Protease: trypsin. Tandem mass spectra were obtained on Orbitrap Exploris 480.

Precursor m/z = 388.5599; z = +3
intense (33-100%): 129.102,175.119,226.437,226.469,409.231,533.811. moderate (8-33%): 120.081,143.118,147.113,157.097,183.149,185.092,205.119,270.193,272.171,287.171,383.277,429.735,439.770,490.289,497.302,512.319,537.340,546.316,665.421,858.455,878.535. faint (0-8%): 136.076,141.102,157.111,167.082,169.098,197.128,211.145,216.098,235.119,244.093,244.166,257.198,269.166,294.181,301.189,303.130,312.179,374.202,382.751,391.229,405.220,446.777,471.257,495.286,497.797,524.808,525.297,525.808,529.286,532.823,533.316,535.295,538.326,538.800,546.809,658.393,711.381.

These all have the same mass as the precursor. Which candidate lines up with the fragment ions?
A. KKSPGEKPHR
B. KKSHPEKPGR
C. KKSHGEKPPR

(A)
Compare the matched b and y ions: 8 for A, 4 for B and 5 for C.

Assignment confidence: good
Ions assigned: b2^2 (129.102); y1 (175.119); y3^2 (205.119); b2 (257.198); y4^2 (269.166); y2 (312.179); y3 (409.231); b9^2 (495.286)